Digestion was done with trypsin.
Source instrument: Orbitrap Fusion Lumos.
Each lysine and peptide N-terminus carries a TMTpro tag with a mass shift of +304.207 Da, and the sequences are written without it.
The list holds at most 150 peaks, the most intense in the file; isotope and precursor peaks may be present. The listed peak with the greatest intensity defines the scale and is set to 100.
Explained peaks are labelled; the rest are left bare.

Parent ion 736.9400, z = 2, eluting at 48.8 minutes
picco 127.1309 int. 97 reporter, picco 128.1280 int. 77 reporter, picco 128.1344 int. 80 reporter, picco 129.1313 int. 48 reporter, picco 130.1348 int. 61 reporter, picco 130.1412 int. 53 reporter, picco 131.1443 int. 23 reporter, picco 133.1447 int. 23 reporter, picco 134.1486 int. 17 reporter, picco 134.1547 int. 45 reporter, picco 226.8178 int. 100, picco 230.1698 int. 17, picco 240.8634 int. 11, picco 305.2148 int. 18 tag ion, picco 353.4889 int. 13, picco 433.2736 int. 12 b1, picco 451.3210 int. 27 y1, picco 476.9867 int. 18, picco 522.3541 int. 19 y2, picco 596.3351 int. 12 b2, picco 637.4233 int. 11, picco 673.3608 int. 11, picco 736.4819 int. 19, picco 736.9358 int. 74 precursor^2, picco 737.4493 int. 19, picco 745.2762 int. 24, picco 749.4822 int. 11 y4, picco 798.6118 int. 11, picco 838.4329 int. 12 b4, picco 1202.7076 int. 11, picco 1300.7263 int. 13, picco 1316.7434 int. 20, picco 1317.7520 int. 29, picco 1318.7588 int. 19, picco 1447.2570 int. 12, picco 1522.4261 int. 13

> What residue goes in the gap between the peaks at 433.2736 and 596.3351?
The step is 163.0615; tyrosine (Y) has residue mass 163.0633 and matches it.

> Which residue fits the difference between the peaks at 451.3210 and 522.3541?
It works out to 71.0331, which fits alanine (A) (residue mass 71.0371).

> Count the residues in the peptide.
Its length is 7 residues.

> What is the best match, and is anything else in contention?
QYQNLAK
Match probability: 0.99

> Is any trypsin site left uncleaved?
Zero missed sites.

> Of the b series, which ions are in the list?
b1, b2 and b4.

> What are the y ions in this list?
y1, y2 and y4.

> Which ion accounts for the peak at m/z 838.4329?
The peak at m/z 838.4329 is the ion b4, which here means the first 4 residues (QYQN), charge 1+.